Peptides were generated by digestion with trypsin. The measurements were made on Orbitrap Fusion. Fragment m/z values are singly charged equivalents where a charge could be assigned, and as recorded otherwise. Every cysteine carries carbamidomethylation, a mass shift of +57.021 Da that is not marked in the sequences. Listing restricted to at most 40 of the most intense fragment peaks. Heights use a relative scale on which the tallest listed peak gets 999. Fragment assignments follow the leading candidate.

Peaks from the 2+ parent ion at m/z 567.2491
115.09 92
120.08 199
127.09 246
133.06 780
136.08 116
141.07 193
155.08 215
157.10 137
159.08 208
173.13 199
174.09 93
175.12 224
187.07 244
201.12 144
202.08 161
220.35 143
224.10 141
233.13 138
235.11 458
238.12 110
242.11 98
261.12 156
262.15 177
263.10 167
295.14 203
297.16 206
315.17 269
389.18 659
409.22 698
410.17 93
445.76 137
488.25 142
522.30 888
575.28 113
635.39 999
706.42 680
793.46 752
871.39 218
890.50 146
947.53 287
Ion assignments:
- y1 +R, 175.12
- y7, 871.39
- b2 +DF, 263.10
- a2, 235.11
- imm F, 120.08
- imm Y, 136.08
Match: DFAADEYFR, high, 90%
PTMs: none
Formula: C52H68N12O17
Theoretical neutral mass: 1132.4825 Da
Share of listed intensity explained: 12%
Bonds covered: 2 of 8
Neutral mass: 1132.484 Da
Order taken from the database: D1-F2, A3-F8